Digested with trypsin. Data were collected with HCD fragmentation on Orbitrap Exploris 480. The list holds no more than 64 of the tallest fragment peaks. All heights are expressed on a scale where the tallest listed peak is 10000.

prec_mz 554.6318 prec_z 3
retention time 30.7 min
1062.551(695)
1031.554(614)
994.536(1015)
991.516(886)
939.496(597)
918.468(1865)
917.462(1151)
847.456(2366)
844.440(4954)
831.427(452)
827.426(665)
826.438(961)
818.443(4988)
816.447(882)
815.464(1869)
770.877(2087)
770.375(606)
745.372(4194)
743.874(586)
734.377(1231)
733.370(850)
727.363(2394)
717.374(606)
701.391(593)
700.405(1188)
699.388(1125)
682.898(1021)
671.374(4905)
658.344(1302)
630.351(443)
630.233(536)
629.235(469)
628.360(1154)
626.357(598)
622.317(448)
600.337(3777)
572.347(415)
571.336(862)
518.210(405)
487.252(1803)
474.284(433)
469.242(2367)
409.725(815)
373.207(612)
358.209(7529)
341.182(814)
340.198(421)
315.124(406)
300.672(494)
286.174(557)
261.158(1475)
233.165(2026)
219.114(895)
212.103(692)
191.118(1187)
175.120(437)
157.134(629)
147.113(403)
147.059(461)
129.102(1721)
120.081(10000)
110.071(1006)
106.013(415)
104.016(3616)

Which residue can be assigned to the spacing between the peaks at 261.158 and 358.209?
A residue mass of 97.053, that of proline (P), matches the observed gap of 97.051.

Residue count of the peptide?
Its length is 15 residues.

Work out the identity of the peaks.
147.113  y1 +K
261.158  y2 +N
358.209  y3 +P
487.252  y4 +E
600.337  y5 +I
300.672  y5(2+)
671.374  y6 +A
818.443  y7 +F
409.725  y7(2+)
658.344  b6
745.372  b7 +S
844.440  b8 +V
991.516  b9 +F
1062.551  b10 +A
129.102  y1-H2O
340.198  y3-H2O
341.182  y3-NH3
469.242  y4-H2O
727.363  b7-H2O
826.438  b8-H2O
630.351  a6
816.447  a8
191.118  FA-CO internal
212.103  PN internal
219.114  FA internal
120.081  imm(F)

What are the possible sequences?
KVDLSDSVFAIEPNK (secure, 99%)

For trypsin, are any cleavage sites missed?
The missed-cleavage count is 1, with no cut after K1.